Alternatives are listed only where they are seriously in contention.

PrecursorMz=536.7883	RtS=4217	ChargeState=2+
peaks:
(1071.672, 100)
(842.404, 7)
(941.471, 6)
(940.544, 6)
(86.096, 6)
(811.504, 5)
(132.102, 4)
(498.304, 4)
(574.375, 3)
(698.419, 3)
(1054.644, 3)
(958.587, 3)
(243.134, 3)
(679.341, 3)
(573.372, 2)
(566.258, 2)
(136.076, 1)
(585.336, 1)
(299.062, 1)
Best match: ALHEDIYVL - 99%
Elemental formula: C50H77N11O15; Calculated monoisotopic mass: 1071.5601 Da; Mass error: +1.9 ppm; Backbone bonds with an ion: 4 of 8; Source protein: Neuronal cell adhesion molecule (NRCAM, Q92823); Position in protein: 496-504; Protein's organism: Homo sapiens; Measured neutral mass: 1071.562 Da
Peaks accounted for: b7 842.404 | b8 941.471 | immonium L/I 86.096 | y1 132.102 | b6 679.341 | b5 566.258 | immonium Y 136.076
Apparently also in the isolation window: KLSQQILEL [z=2] - b5 585.336 | b6 698.419 | b7 811.504 | b8 940.544

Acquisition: The sample under study is from Homo sapiens. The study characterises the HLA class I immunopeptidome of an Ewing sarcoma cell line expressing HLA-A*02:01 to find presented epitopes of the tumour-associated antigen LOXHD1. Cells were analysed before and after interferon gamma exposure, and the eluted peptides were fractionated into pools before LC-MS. The sample: run type: fraction series; strain: SK-N-MC expressing HLA-A*02:01; material: cells; health: Ewing sarcoma; treatment: untreated; extract: HLA class I peptides (bb7.2 immunoprecipitation); fraction: 5. No protease step here; the peptides were measured undigested. Spectrometer: Orbitrap Fusion.